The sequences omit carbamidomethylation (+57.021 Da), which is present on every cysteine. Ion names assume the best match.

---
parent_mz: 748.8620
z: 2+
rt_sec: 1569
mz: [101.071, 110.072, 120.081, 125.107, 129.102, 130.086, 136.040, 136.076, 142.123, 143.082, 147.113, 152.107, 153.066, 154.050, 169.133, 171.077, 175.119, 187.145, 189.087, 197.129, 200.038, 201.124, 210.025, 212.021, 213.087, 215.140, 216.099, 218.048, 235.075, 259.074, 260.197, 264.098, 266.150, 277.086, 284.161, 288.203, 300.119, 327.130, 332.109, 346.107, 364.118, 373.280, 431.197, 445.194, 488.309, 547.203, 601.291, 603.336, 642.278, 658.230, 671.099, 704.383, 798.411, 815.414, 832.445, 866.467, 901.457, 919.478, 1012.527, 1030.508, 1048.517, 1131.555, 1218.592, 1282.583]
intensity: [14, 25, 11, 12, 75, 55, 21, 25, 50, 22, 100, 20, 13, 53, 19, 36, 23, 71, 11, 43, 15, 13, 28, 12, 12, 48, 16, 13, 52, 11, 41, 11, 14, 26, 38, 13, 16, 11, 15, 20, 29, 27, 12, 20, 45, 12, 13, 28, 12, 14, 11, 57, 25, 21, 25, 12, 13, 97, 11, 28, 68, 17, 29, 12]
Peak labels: y1 = 147.11, y2 = 260.20, y3 = 373.28, y4 = 488.31, y5 = 603.34, y6 = 704.38, y7 = 832.45, y8 = 919.48, y9 = 1048.52, y11 = 1282.58, b2 = 215.14, y1-H2O = 129.10, y1-NH3 = 130.09, y7-NH3 = 815.41, y8-H2O = 901.46, y9-H2O = 1030.51, y10-CH4SO = 1131.56, y11-CH4SO = 1218.59, b2-H2O = 197.13, b3-H2O = 284.16, b4-H2O = 431.20, a2 = 187.15, TS-H2O internal = 171.08, TS internal = 189.09, SQ internal = 216.10, SM(+15.99) internal = 235.08, M(+15.99)E-H2O internal = 259.07, M(+15.99)E internal = 277.09, TDD internal = 332.11, SM(+15.99)E-H2O internal = 346.11, SM(+15.99)E internal = 364.12, TDDL internal = 445.19, imm. Q = 101.07
Possible sequences: {"LTSM(+15.99)ESQTDDLIK": 0.99}
Modified residues: oxidation on M4
Mass error: +1.2 ppm
Cleavages seen: 10 of 12
Species: Homo sapiens
Observed mass: 1495.709 Da
Residues the ladder does not order: L1-T2, S3-M4

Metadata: Sample from Homo sapiens. Sample details: material: ejaculated spermatozoa. The peptides come from proteins digested with trypsin. Spectra were acquired by HCD fragmentation.